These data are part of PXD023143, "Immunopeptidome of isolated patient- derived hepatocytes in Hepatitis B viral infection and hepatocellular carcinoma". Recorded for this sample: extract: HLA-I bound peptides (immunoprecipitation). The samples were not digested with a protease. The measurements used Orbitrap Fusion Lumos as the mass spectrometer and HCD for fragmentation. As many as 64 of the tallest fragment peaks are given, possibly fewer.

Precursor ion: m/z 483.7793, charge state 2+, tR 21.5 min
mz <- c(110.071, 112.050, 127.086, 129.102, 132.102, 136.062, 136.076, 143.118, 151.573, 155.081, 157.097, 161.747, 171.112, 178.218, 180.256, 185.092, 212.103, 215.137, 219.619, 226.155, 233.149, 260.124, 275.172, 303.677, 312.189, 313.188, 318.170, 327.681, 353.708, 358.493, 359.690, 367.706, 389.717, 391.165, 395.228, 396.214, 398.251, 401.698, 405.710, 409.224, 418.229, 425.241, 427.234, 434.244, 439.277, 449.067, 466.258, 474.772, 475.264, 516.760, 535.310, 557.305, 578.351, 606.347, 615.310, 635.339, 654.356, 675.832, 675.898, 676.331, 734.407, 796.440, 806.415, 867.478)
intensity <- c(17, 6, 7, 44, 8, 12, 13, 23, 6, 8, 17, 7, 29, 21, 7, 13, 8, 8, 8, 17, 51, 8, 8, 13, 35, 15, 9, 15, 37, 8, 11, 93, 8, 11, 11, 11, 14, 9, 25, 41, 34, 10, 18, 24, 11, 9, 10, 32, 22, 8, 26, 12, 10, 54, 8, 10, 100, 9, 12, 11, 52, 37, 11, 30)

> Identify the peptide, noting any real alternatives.
VAARHAQTI, probability 0.99

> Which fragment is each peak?
367.706 b7++ | 606.347 b6 | 734.407 b7 | 233.149 y2 | 409.224 b8-H2O++ | 796.440 y7 | 418.229 b8++ | 474.772 p-H2O++ | 867.478 y8 | 171.112 b2 | 535.310 b5 | 434.244 y8++ | 143.118 a2 | 475.264 p-NH3++ | 110.071 imm H | 398.251 b4 | 303.677 b6++ | 425.241 y8-H2O++ | 578.351 a6 | 215.137 y2-H2O | 132.102 y1 | 389.717 y7-H2O++

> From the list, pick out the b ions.
b2, b4, b5, b6, b7 and b8.

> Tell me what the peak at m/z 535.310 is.
At m/z 535.310: b5, corresponding to the first 5 residues (VAARH), charge 1+.